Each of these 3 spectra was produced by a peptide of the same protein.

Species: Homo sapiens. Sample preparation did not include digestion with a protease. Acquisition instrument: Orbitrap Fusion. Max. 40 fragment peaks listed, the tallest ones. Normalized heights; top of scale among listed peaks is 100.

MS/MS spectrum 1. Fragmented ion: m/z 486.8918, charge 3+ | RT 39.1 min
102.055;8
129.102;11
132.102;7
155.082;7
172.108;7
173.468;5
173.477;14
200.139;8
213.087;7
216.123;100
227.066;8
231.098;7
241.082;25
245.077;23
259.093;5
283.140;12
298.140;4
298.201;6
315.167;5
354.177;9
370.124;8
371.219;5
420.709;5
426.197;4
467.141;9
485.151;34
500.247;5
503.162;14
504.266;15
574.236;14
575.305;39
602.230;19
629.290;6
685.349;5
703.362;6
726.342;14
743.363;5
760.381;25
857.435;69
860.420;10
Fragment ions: a1 (102.055), y1 (132.102), PG internal (155.082), AK internal (200.139), ED-18 internal (227.066), a2 (231.098), b2-18 (241.082), ED internal (245.077), b2 (259.093), PGQ internal (283.140), AKD internal (315.167), PGQA internal (354.177), b3-18 (370.124), y8-17(2+) (420.709), b4-18 (485.151), b4 (503.162), y4 (504.266), a5 (574.236), y5 (575.305), b5 (602.230), y6-18 (685.349), y6 (703.362), y7-17 (743.363), y7 (760.381), y8 (857.435)
Call: EEEDVPGQAKDEL
Match probability: 99%

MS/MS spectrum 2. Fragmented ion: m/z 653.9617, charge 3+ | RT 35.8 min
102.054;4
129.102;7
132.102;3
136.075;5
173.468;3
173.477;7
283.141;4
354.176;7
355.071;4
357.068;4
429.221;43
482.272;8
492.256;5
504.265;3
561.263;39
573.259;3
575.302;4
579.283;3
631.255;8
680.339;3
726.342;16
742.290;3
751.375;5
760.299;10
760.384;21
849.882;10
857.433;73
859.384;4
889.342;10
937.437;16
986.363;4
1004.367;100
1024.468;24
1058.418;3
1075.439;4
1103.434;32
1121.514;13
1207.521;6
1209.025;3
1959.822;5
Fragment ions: imm E (102.054), y1 (132.102), PGQ internal (283.141), PGQA internal (354.176), y8(2+) (429.221), PGQAK internal (482.272), y4 (504.265), y5 (575.302), b5 (631.255), b6-18 (742.290), b6 (760.299), y7 (760.384), y8 (857.433), b7 (889.342), b8-18 (986.363), b8 (1004.367), a9 (1075.439), b9 (1103.434)
Call: KEEDEEEDVPGQAKDEL
Match probability: 99%
Probable co-eluting peptide: SVPSGEASAAFER/2 at m/z 654.32, with y6 (680.339), y7 (751.375), y9 (937.437), y10 (1024.468), y11 (1121.514)

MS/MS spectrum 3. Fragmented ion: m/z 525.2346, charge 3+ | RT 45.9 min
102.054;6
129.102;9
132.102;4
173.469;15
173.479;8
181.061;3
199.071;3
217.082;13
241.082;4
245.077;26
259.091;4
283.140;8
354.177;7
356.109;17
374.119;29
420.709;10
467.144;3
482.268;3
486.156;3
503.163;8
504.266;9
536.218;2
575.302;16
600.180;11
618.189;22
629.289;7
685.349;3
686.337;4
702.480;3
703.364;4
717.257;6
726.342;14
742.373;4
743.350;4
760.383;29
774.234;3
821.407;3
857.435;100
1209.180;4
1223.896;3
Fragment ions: imm E (102.054), y1 (132.102), a2 (217.082), EE-18 internal (241.082), b2 (245.077), EE internal (259.091), PGQ internal (283.140), PGQA internal (354.177), b3-18 (356.109), b3 (374.119), y8-17(2+) (420.709), PGQAK internal (482.268), b4 (503.163), y4 (504.266), y5 (575.302), b5-18 (600.180), b5 (618.189), y6-18 (685.349), y6-17 (686.337), y6 (703.364), b6 (717.257), y7-18 (742.373), y7-17 (743.350), y7 (760.383), y8 (857.435)
Call: DEEEDVPGQAKDEL
Match probability: 99%

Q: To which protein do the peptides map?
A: Calreticulin (CALR, P27797).

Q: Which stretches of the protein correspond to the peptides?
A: KEEDEEEDVPGQAKDEL (401-417), DEEEDVPGQAKDEL (404-417), EEEDVPGQAKDEL (405-417).

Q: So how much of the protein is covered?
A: They account for 17 of the protein's 417 residues (4%).